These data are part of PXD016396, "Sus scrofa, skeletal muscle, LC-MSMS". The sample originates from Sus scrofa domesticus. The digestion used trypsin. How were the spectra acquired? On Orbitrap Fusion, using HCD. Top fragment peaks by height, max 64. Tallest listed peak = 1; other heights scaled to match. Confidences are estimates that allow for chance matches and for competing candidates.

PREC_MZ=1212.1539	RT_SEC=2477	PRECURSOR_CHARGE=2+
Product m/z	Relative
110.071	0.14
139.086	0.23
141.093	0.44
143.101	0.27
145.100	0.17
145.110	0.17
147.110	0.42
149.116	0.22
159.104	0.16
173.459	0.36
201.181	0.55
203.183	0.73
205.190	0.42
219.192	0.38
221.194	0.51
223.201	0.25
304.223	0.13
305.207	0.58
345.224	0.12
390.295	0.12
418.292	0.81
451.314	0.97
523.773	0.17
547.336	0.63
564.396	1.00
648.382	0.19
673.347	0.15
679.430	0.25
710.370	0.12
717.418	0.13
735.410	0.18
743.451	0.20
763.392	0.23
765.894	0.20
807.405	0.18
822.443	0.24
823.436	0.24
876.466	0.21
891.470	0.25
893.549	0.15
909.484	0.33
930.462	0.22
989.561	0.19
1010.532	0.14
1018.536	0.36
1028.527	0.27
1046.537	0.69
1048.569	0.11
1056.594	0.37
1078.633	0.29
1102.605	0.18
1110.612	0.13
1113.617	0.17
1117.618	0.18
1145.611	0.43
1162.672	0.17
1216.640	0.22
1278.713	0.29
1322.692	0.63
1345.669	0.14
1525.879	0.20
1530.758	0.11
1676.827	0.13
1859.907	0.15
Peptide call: [+304.2054]-IETSSSHVAEGQTLDLK[+304.2054]
Assignment confidence: firm, 99%
Other contenders: nothing close
Chemical formula: C90[13C]14H175N27[15N]2O36
Bonds covered: 14 of 16
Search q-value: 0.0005
Residues the ladder does not order: G11-Q12, T13-L14
Explained peaks:
m/z 564.396: y2
m/z 451.314: y1
m/z 418.292: b1
m/z 1046.537: b7
m/z 547.336: b2
m/z 1145.611: b8
m/z 1018.536: a7
m/z 909.484: b6
m/z 1278.713: y9
m/z 1078.633: y7
m/z 1028.527: b7-18
m/z 679.430: y3
m/z 891.470: b6-18
m/z 822.443: b5
m/z 930.462: b15^2+
m/z 1216.640: b9
m/z 765.894: b12^2+
m/z 648.382: b3
m/z 735.410: b4
m/z 807.405: b13-18^2+
m/z 673.347: b10^2+
m/z 1859.907: b15
m/z 893.549: y5
m/z 110.071: imm(H)
m/z 1345.669: b10
m/z 717.418: b4-18
m/z 390.295: a1
m/z 1530.758: b12